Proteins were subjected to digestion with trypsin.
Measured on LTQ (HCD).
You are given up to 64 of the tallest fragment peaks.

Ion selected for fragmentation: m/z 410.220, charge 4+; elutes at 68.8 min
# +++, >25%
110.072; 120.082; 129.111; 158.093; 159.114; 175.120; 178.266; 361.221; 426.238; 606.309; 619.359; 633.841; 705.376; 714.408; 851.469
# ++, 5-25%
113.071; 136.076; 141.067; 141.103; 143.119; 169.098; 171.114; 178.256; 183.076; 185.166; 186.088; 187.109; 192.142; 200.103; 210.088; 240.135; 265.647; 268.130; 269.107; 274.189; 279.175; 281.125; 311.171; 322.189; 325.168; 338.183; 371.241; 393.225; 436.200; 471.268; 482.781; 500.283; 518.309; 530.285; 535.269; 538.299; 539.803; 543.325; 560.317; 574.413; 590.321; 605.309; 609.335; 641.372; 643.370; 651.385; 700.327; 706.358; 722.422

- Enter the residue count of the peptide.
  It has 15 residues.

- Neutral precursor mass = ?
  1636.851 Da, obtained as 4 × (m/z − 1.00728).

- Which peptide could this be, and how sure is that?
  1) NASVSTNIHALHAFR	very high, 99%

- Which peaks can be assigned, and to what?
  imm(H) 110.072
imm(F) 120.082
a2 158.093
y1 175.120
b2 186.088
y4 2+ 265.647
y2 322.189
y3 393.225
y7 2+ 426.238
y8 2+ 482.781
y4 530.285
y9 2+ 539.803
y10 2+ 590.321
y11 2+ 633.841
y5 643.370
y6 714.408
y7 851.469

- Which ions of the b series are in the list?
  b2.

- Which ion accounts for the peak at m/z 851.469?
  The signal at m/z 851.469 is annotated y7: the last 7 residues (HALHAFR), charge 1+.

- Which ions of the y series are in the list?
  y1, y2, y3, y4, y5, y6, y7, y8, y9, y10 and y11.

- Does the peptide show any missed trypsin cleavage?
  There are none.